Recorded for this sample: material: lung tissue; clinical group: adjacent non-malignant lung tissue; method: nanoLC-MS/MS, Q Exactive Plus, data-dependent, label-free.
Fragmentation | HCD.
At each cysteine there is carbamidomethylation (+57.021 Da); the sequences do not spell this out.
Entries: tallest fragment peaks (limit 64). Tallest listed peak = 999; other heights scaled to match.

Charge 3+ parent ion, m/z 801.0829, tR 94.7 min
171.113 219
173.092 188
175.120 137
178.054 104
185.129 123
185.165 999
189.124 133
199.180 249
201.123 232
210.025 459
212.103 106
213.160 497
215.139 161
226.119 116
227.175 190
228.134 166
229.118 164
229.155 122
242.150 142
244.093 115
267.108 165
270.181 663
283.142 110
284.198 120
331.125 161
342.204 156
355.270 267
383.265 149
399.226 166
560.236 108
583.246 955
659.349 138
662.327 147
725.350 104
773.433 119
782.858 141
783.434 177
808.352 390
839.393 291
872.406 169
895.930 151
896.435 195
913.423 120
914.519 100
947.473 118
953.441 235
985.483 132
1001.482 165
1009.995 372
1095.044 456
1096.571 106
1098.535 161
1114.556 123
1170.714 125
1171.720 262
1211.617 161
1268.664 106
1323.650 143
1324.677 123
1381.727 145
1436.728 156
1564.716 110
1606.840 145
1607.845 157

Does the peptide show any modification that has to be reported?
No, nothing to report.

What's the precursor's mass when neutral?
With 1.00728 as the proton mass, (m/z − 1.00728) × 3 = 2400.227 Da.

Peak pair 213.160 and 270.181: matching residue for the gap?
The interval measures 57.021 and matches glycine (G), residue mass 57.021.

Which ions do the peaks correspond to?
583.246 y5, 808.352 y7 +PQ, 725.350 y12++, 1564.716 y13 +D, 782.858 y13++, 839.393 y14++ +L, 895.930 y15++ +I, 953.441 y16++ +D, 1009.995 y17++ +L, 1095.044 y19++ +GI, 213.160 b2 +LV, 270.181 b3 +G, 383.265 b4 +I, 1324.677 b12, 267.108 y2-NH3, 1001.482 y17-NH3++, 185.165 a2, 355.270 a4, 171.113 internal GI, 199.180 internal IL-CO, 201.123 internal LD-CO, 226.119 internal PQ, 227.175 internal IL, 229.118 internal LD, 244.093 internal EN, 284.198 internal GIL, 331.125 internal SDQ, 342.204 internal ILD, 399.226 internal GILD, 896.435 y15++ 13C

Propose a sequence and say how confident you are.
- LVGILDILDEENRLPQPSDQH: 0.99

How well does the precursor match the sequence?
The calculated m/z comes out at 801.0834, for an error of -0.7 ppm.

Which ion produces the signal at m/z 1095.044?
The signal at m/z 1095.044 corresponds to y19++, namely the last 19 residues (GILDILDEENRLPQPSDQH), charge 2+.